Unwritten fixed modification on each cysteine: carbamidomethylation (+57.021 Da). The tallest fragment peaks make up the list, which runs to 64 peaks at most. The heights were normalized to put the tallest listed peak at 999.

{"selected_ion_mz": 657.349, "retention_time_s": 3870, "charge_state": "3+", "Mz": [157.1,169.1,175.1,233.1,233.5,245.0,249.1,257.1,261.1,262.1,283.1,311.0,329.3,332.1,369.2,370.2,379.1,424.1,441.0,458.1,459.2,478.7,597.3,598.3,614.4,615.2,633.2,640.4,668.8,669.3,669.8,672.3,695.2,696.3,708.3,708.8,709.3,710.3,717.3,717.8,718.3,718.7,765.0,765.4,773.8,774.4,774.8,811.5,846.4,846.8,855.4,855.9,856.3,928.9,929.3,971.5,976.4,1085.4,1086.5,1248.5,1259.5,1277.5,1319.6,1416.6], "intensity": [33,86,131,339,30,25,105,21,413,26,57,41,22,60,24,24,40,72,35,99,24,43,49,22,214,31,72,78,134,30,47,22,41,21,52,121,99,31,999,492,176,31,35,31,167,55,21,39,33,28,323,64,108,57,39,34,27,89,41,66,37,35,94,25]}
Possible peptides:
- IFYLPAYNCTLRPVSR (confidence 99%)
Modifications: only the fixed ones | Molecular formula: C91H140N24O23S | Explained intensity: 62% | Bonds covered: 9 of 15 | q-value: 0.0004 | Observed mass: 1969.025 Da
Fragment matches:
mz,ion
175.1,y1
458.1,y4
614.4,y5
633.2,y10++
668.8,y11++
717.3,y12++
773.8,y13++
928.9,y15++
261.1,b2
424.1,b3
157.1,y1-H2O
245.0,y2-NH3
597.3,y5-NH3
709.3,y6-H2O
811.5,y7-NH3
1085.4,y9-NH3
1319.6,y11-NH3
233.1,a2
708.8,y12-NH3++ or y12-H2O++
855.4,y14++ or b14++
459.2,y4 M+1
598.3,y5-NH3 M+1
615.2,y5 M+1
710.3,y6-H2O M+1
1086.5,y9-NH3 M+1

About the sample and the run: The protease here was trypsin. Fragmentation = HCD. Low-resolution MS/MS; allow 0.5 m/z on fragment masses.